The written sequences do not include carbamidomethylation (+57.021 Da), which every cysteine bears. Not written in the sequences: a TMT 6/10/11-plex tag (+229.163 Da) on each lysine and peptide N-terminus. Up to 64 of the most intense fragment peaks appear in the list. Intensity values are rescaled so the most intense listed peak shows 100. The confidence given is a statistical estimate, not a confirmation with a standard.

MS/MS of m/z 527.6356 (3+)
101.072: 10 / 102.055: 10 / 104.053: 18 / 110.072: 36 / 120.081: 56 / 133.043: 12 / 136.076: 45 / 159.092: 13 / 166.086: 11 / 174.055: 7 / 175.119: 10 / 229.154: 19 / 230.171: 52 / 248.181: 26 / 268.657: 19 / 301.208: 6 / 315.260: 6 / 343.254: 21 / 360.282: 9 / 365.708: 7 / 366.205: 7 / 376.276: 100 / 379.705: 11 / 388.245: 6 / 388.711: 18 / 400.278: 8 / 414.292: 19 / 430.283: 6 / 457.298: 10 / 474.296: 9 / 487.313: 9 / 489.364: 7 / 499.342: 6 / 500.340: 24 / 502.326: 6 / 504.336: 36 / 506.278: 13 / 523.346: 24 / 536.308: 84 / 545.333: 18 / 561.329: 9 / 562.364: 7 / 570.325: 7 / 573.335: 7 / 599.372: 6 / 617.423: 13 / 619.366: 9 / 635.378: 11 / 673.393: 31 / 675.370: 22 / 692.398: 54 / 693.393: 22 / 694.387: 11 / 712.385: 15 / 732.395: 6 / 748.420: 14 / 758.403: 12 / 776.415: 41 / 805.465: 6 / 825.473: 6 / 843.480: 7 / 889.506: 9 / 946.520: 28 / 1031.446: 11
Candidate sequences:
1. LW[Dioxidation]NTLGVCK (0.90)
Modified residues: dioxidation on W2
Molecular formula: C65[13C]8H119N15[15N]2O19S
Calculated mass: 1579.8798 Da
Intensity explained: 43%
Bond coverage: 8 of 8
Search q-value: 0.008
Neutral mass: 1579.885 Da
Explained peaks:
y1+ 376.28
y2+ 536.31
y2++ 268.66
y3+ 635.38
y4+ 692.40
b1+ 343.25
b2+ 561.33
b3+ 675.37
b4+ 776.42
b5+ 889.51
b6+ 946.52
b4-H2O+ 758.40
a1+ 315.26
a4+ 748.42
imm. C(cam) 133.04
imm. W 159.09
tag ion 230.17

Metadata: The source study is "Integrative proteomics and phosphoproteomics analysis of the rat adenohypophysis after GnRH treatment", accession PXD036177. The sample material stems from Rattus norvegicus. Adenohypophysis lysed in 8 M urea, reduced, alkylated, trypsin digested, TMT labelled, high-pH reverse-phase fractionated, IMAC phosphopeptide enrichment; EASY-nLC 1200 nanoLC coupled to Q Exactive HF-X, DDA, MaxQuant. Protease used: trypsin. MS/MS fragmentation: HCD.